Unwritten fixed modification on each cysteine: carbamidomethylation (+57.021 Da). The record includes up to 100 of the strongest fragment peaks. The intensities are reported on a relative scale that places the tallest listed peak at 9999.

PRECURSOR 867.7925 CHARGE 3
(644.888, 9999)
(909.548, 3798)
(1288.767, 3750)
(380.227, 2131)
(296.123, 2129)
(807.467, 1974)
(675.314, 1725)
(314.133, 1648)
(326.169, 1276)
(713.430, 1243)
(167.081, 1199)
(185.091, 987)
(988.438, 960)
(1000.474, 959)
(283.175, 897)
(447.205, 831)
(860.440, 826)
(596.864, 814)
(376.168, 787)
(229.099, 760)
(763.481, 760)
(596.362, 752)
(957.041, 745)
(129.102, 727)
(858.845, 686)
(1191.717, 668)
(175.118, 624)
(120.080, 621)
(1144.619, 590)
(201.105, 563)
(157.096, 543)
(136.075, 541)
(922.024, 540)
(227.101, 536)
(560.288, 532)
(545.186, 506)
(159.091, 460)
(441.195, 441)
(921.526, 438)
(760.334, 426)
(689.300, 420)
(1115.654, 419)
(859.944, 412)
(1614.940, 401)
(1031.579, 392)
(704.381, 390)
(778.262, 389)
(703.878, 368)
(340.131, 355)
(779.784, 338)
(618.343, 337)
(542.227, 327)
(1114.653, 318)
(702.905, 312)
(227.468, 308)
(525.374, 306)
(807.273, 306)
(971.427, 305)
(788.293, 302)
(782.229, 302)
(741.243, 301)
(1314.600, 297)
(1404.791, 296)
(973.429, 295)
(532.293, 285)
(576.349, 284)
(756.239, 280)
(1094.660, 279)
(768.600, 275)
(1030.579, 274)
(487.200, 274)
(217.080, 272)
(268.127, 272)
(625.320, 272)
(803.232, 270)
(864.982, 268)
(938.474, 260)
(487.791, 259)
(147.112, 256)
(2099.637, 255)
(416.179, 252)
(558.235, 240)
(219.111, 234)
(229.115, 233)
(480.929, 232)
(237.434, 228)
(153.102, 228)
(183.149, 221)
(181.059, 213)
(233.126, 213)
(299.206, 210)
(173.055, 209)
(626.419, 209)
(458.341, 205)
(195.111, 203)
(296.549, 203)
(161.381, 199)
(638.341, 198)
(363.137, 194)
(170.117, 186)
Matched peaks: 644.89 -> y12^2, 909.55 -> y8, 1288.77 -> y12, 380.23 -> internal-PPGK, 296.12 -> b3-H2O, 807.47 -> y15^2, 675.31 -> internal-PMFALD, 314.13 -> b3, 326.17 -> internal-LDP, 713.43 -> y6, 167.08 -> b2-H2O, 185.09 -> b2, 988.44 -> b9, 283.18 -> internal-PGK, 447.21 -> internal-PMFA, 596.86 -> y11^2 isotope, 376.17 -> internal-PMF, 229.10 -> internal-PM, 596.36 -> y11^2, 957.04 -> y18^2, 1191.72 -> y11, 175.12 -> y1, 120.08 -> immonium F, 1144.62 -> y21^2, 201.11 -> internal-PM-CO, 157.10 -> a2, 922.02 -> y17^2 isotope, 227.10 -> internal-EP, 560.29 -> internal-PMFAL, 441.20 -> internal-DPID, 921.53 -> y17^2, 760.33 -> b7, 689.30 -> b6, 542.23 -> b5, 576.35 -> internal-PPGKPV, 1094.66 -> y10, 1030.58 -> y19^2, 217.08 -> internal-SE, 864.98 -> y16^2, 219.11 -> internal-FA, 229.12 -> internal-LD, 195.11 -> internal-PP
Best hit: PSEPMFALDPIDPPGKPVPLNITR - 0.99
Bond coverage: 13 of 23 | Precursor neutral mass: 2600.356 Da | Residues whose order the peaks leave open: P1-S2, P4-M5, P10-D12, G15-K16, P17-V18, P19-T23

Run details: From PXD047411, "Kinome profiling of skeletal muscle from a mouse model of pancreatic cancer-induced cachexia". Material from Mus musculus was analysed. Conditions of this sample: strain: C57BL/6J; material: quadriceps muscle; extract: multiplexed kinase inhibitor bead enrichment. Digest: trypsin. Tandem mass spectra were obtained on Q Exactive HF by means of HCD fragmentation.